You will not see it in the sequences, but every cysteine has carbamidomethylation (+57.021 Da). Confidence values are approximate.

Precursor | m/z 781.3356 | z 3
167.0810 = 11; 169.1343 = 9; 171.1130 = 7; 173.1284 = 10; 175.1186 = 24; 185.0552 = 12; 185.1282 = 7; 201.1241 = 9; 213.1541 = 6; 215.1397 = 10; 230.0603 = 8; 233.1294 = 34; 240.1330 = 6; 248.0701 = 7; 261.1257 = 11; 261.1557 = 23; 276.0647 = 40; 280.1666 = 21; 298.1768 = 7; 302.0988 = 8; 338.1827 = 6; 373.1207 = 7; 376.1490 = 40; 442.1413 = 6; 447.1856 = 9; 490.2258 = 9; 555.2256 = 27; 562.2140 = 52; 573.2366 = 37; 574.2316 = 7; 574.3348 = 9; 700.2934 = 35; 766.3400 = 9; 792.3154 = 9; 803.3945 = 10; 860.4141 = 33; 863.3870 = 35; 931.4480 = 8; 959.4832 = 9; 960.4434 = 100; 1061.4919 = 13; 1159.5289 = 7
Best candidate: CDPSLPYDADFTPPFEGGDNK 0.90
Modified residues: only the fixed ones
Monoisotopic mass: 2340.9845 Da
Precursor mass error: +0.2 ppm
Matched intensity: 69%
Cleavages seen: 9 of 20
Labelled peaks:
173.1284  int SL-CO
201.1241  int SL
233.1294  int PY-CO
248.0701  a2
261.1257  int PY
261.1557  y2
276.0647  b2
280.1666  int PSL-H2O
298.1768  int PSL
302.0988  int DAD
373.1207  b3
376.1490  int PYD
442.1413  b4-H2O
447.1856  int PYDA
490.2258  y5
555.2256  b5-H2O
562.2140  int PYDAD
573.2366  b5
766.3400  y7
863.3870  y8
960.4434  y9
1061.4919  y10

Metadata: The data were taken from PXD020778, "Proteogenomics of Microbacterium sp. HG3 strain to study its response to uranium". The sample is from Microbacterium sp. Sample conditions: strain: HG3. The digestion used trypsin. Which instrument? Q Exactive HF.